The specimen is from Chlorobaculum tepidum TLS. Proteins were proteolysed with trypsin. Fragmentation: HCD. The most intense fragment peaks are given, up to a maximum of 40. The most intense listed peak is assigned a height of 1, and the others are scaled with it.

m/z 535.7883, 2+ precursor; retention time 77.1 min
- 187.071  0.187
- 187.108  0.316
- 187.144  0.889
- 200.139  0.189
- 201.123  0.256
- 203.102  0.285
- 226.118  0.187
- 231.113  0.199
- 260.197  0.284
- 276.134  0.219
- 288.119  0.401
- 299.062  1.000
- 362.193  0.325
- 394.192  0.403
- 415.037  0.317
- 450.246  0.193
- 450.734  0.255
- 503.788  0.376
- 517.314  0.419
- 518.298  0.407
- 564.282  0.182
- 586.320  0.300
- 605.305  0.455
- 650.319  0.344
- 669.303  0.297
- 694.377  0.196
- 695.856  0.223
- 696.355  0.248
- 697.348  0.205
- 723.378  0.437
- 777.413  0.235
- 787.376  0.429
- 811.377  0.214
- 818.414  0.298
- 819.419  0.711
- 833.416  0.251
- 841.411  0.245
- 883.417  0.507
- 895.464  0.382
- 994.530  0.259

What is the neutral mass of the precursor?
1069.562 Da; that is (m/z − 1.00728) times 2.

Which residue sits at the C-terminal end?
K (lysine).

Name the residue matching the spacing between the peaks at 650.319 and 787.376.
Between the peaks lies a gap of 137.057, matching histidine (H), for which the residue mass is 137.059.

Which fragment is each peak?
y2 +LK 260.197 | y5 +EM(ox)N 650.319 | y6 +H 787.376 | y6++ 394.192 | y7++ +L 450.734 | b7 811.377 | y5-CH4SO 586.320 | y6-CH4SO 723.378 | y6-CH4SO++ 362.193 | precursor-CH4SO++ 503.788

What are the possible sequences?
1) GLLHEM(ox)NLK: 99%

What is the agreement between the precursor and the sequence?
Using the theoretical m/z of 535.7868, one obtains an error of +2.8 ppm.

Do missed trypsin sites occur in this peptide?
The peptide contains none.

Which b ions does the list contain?
b7.